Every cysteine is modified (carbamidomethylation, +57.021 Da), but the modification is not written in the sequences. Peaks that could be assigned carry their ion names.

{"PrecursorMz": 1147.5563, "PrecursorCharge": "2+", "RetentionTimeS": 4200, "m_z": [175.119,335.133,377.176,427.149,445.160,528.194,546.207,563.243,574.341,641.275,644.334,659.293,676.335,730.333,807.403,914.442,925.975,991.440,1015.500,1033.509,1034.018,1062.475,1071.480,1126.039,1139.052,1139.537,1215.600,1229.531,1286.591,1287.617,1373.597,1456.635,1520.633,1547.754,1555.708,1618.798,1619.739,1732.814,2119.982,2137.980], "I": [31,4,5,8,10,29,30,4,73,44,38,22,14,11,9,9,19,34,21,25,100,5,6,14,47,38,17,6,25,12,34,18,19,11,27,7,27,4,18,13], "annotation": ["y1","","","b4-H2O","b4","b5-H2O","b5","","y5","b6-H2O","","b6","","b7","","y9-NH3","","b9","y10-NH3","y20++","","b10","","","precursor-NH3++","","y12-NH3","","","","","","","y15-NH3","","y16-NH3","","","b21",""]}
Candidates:
* (+42.01)-ADSETIANFASITGANDTAARR | 90%
Modifications: acetylation on the N-terminus | Formula: C94H152N30O37 | Monoisotopic mass: 2293.0935 Da | Explained intensity: 51% | Protein's organism: Sordaria macrospora | Neutral mass: 2293.098 Da | Residues whose order the peaks leave open: A1-D2, S3-E4, N8-F9, S11-D17, T18-R21

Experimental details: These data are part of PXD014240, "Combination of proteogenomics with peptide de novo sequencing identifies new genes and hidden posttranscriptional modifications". Organism: Sordaria macrospora. The peptides come from proteins digested with trypsin.